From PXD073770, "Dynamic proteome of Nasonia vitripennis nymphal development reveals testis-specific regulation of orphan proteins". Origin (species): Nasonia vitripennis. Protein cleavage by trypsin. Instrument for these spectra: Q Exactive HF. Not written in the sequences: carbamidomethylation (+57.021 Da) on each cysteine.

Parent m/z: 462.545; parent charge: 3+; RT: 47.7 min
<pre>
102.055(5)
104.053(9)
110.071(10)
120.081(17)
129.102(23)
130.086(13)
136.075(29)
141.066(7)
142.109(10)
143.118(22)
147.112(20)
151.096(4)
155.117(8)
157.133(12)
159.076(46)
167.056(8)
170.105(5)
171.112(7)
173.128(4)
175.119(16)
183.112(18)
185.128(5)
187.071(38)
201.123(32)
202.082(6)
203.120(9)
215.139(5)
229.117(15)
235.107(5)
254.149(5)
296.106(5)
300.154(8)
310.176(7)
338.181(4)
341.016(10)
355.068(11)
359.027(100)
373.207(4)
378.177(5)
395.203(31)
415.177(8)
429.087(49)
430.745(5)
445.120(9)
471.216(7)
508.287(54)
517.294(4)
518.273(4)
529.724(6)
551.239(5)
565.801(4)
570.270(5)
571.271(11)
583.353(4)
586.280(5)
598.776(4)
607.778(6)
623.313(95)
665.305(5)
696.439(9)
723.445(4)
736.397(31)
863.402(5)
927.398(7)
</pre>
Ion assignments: [(102.06, "a1"), (104.05, "immonium M"), (110.07, "immonium H"), (120.08, "immonium F"), (129.10, "y1-H2O"), (130.09, "y1-NH3"), (136.08, "immonium Y"), (147.11, "y1"), (201.12, "a2"), (229.12, "b2"), (310.18, "y2"), (518.27, "y4"), (529.72, "y8++"), (665.31, "y5"), (863.40, "y7-CH4SO"), (927.40, "y7")]
Best hit: EVVMDFM[+15.9949]AHYK [near certain]
Explained intensity: 22%
Cleavages seen: 7 of 10
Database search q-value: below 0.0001
Protein: Uncharacterized protein (A0A7M7TCF4)
Taxon: Nasonia vitripennis
Measured neutral mass: 1384.613 Da
Order not shown by the fragments: E1-V2, D5-F6, A8-H9
Probable co-eluting peptide: DAIDIGYR, 2+, precursor 461.74. Ions: y1 175.12, b2 187.07, b3 300.15, y2 338.18, y3 395.20, y4 508.29, y5 623.31, y6 736.40